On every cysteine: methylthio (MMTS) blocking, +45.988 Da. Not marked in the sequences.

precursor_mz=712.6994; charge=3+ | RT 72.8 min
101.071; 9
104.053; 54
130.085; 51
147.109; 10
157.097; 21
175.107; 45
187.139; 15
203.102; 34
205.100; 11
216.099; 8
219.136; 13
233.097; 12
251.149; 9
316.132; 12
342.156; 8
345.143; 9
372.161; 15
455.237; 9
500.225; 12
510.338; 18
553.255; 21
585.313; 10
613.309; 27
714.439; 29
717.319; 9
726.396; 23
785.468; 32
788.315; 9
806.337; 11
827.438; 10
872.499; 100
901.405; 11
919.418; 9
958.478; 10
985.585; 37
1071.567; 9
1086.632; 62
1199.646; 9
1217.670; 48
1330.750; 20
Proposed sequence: TTMTNEQLMTISAGFHLLK, 0.99
Chemical formula: C93H154N24O29S2; Theoretical neutral mass: 2135.0755 Da; Backbone bonds with an ion: 8 of 18; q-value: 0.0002; Protein match: Serum albumin 2 (EOD39_11471, A0A662YVA5); Protein positions: 601-619; Measured neutral mass: 2135.076 Da; Residues the ladder does not order: M3-Q7, A13-F15, H16-K19
Ions assigned: 510.338 [y4+]; 785.468 [y7+ +AGF]; 872.499 [y8+ +S]; 985.585 [y9+ +I]; 1086.632 [y10+ +T]; 1217.670 [y11+ +M]; 1330.750 [y12+ +L]; 203.102 [b2+ +TT]; 806.337 [b7+]; 919.418 [b8+ +L]; 130.085 [y1-NH3+]; 316.132 [b3-H2O+]; 901.405 [b8-H2O+]; 175.107 [a2+]; 205.100 [internal-TM-CO]; 216.099 [internal-TN]; 233.097 [internal-TM]; 251.149 [internal-HL]; 342.156 [internal-GFH]; 345.143 [internal-TNE]; 455.237 [internal-GFHL]; 101.071 [imm Q]; 104.053 [imm M]

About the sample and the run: The biological source of the sample is Acipenser baerii. Protease used: trypsin. Measured on Orbitrap Exploris 480.